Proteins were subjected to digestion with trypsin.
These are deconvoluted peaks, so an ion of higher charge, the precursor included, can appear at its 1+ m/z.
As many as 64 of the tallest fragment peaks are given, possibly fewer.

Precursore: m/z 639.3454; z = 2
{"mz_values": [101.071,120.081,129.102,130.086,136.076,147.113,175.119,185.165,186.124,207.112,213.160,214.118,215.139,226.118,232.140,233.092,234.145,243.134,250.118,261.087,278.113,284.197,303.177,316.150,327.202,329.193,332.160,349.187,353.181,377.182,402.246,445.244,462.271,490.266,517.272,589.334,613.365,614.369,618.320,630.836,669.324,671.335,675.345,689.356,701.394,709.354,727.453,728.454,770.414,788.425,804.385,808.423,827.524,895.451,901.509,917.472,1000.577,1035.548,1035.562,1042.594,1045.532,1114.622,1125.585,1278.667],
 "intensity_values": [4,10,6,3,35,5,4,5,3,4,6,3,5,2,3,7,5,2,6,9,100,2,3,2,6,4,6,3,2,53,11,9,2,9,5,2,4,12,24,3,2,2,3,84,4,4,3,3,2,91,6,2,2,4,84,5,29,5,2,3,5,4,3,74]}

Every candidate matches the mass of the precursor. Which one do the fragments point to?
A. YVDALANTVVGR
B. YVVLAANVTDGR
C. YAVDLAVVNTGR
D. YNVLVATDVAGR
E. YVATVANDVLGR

D (YNVLVATDVAGR). Matches (b and y ions) = 3 for A, 3 for B, 3 for C, 15 for D and 3 for E.

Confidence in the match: very high
Fragment annotation: 175.119: y1 | 232.140: y2 | 303.177: y3 | 402.246: y4 | 517.272: y5 | 618.320: y6 | 689.356: y7 | 788.425: y8 | 901.509: y9 | 1000.577: y10 | 1114.622: y11 | 278.113: b2 | 377.182: b3 | 490.266: b4 | 589.334: b5 | 770.414: y8-H2O | 261.087: b2-NH3 | 250.118: a2 | 349.187: a3 | 462.271: a4 | 630.836: precursor-NH3²⁺ | 185.165: int. VL-CO | 186.124: int. NV-CO | 213.160: int. VL | 214.118: int. NV | 284.197: int. LVA | 316.150: int. TDV | 327.202: int. NVL | 136.076: Imm-Y